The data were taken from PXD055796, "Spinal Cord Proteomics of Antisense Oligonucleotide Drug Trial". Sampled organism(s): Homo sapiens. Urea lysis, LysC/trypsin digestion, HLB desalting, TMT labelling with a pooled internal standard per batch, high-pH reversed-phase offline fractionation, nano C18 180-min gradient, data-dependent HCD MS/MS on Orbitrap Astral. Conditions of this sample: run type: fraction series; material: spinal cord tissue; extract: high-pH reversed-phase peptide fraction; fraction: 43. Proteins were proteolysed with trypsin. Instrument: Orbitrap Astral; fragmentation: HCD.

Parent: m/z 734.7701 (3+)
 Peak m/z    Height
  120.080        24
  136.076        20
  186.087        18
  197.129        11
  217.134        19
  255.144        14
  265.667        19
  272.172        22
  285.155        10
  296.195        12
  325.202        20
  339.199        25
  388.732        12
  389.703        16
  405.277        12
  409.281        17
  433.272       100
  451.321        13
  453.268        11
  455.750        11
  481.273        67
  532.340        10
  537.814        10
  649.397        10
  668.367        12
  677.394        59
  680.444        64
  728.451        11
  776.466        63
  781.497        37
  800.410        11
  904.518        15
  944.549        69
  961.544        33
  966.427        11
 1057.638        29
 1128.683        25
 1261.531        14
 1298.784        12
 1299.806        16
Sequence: [TMTpro]-QPFVQGLALYTPVVLPR, probability 0.99
Modifications: a TMTpro tag on the N-terminus; Chemical formula: C99[13C]7H169N23[15N]2O25; Mass error: -0.6 ppm; Share of listed intensity explained: 69%; Bond coverage: 11 of 16; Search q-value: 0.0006; Order not fixed by the main ion series: P2-F3, P12-L15, P16-R17
Interpreted peaks: {"120.080": "imm(F)", "136.076": "imm(Y)", "186.087": "int QG", "197.129": "int PV", "255.144": "y2-NH3", "272.172": "y2", "285.155": "int VQG", "296.195": "int PVV", "405.277": "a1", "409.281": "int PVVL", "433.272": "b1", "649.397": "a3", "677.394": "b3", "680.444": "y6", "776.466": "b4", "781.497": "y7", "904.518": "b5", "944.549": "y8", "961.544": "b6", "1057.638": "y9", "1128.683": "y10", "1298.784": "y12"}